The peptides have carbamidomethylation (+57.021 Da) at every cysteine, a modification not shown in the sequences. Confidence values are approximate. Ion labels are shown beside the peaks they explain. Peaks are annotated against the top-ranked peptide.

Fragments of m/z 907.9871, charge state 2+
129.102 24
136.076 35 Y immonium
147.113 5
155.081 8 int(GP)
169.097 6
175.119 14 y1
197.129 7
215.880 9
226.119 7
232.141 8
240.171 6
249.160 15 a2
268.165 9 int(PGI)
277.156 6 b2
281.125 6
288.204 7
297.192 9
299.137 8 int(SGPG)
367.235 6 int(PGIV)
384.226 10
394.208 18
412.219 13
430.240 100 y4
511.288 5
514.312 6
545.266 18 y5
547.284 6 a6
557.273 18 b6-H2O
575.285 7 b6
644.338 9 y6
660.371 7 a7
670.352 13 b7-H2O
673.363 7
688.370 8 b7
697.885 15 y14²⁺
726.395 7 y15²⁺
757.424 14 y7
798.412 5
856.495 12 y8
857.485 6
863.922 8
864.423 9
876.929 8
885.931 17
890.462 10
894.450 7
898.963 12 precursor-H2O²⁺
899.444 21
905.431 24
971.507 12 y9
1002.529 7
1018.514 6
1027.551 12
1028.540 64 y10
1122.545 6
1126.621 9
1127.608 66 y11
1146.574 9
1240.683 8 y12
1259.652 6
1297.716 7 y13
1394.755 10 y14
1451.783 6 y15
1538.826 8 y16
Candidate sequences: {"LYSGPGIVGN[+0.9840]VLVDPSAR": "98%"}
Modified residues: deamidation on N10; Formula: C81H131N21O26; Precursor mass error: +1.2 ppm; Backbone bonds with an ion: 14 of 17; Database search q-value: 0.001; Protein: Mannose-1-phosphate guanylyltransferase catalytic subunit beta (Gmppb, Q8BTZ7); Protein positions: 244-261; Organism: Mus musculus; Order taken from the database: L1-Y2, P15-A17

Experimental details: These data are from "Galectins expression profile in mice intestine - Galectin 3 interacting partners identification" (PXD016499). organism=Mus musculus. Recorded for this sample: strain: C57BL/6; material: jejunum enterocytes. The protein sample was treated with trypsin for digestion. The technique used to fragment the peptides was HCD.